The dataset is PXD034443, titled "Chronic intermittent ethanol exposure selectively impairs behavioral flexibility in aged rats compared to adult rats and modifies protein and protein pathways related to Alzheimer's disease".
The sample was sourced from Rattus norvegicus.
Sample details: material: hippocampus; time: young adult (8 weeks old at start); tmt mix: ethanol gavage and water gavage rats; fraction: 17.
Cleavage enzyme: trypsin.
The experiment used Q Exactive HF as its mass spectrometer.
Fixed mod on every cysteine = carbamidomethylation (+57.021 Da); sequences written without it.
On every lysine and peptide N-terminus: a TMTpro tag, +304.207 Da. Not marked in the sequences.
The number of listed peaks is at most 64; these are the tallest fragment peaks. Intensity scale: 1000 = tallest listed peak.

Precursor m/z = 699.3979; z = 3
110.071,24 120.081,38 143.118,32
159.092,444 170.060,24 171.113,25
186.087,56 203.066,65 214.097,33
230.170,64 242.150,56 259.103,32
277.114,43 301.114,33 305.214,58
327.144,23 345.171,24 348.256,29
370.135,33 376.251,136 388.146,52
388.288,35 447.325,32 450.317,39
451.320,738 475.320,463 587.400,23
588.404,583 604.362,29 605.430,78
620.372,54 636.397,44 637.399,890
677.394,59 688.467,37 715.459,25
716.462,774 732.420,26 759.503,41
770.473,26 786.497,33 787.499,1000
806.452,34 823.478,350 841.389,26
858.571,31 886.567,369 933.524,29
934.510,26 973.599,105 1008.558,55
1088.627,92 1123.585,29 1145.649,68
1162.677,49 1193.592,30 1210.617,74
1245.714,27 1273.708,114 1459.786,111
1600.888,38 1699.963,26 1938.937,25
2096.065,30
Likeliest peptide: AVLQAVSDGQWWK
Confidence: 99%
Other possibilities: none
Mods: only the fixed ones | Chemical formula: C85[13C]14H152N20[15N]4O25 | Bonds covered: 12 of 12 | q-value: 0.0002 | Measured neutral mass: 2095.172 Da | Residues whose order the peaks leave open: none
Annotation:
internal AV-CO: 143.12
imm W: 159.09
internal AV: 171.11
internal GQ: 186.09
internal SD: 203.07
internal LQ: 242.15
internal DGQ: 301.11
intact tag: 305.21
a1: 348.26
b1: 376.25
internal SDGQ: 388.15
a2: 447.33
y1: 451.32
b2: 475.32
b3: 588.40
y2-NH3: 620.37
y2: 637.40
a4: 688.47
b4: 716.46
a5: 759.50
b5-NH3: 770.47
b5: 787.50
y3-NH3: 806.45
y3: 823.48
a6: 858.57
b6: 886.57
y4-H2O: 933.52
y4-NH3: 934.51
b7: 973.60
y5: 1008.56
b8: 1088.63
y6: 1123.59
b9: 1145.65
y7-NH3: 1193.59
y7: 1210.62
a10: 1245.71
b10: 1273.71
b11: 1459.79